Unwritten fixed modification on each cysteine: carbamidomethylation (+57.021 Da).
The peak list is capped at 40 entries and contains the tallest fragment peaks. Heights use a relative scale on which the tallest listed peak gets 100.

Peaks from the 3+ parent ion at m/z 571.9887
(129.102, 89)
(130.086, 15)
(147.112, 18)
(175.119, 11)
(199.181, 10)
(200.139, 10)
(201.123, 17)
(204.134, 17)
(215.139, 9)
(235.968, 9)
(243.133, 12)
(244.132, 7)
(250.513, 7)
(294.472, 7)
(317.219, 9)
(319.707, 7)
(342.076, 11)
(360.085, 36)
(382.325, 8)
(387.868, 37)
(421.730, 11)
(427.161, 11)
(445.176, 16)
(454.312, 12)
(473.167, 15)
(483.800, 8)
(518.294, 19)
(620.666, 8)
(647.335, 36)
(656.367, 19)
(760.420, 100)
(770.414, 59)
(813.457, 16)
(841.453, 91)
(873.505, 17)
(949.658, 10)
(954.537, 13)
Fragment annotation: y1 +K (147.112), y2 +G (204.134), y3 +L (317.219), y5 +NS (518.294), y6 +E (647.335), y7 +I (760.420), y8 +I (873.505), b4 (454.312), b6 +SD (656.367), b7 +N (770.414), b8 +A (841.453), b9 +I (954.537), y1-H2O (129.102), y1-NH3 (130.086), a8 (813.457), LS internal (201.123), IE-CO internal (215.139), IE internal (243.133)
Call: RIALSDNAIIENSLGK
Confidence: very high
PTMs: none | Chemical formula: C73H128N22O25 | Monoisotopic mass: 1712.9421 Da | Cleavages seen: 10 of 15 | Measured neutral mass: 1712.944 Da | Order not fixed by the main ion series: R1-L4, S5-D6, N12-S13

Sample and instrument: Organism: Trichoplax sp. H2. The sample: material: whole animals. Digest: trypsin. Run on Q Exactive, fragmented with HCD.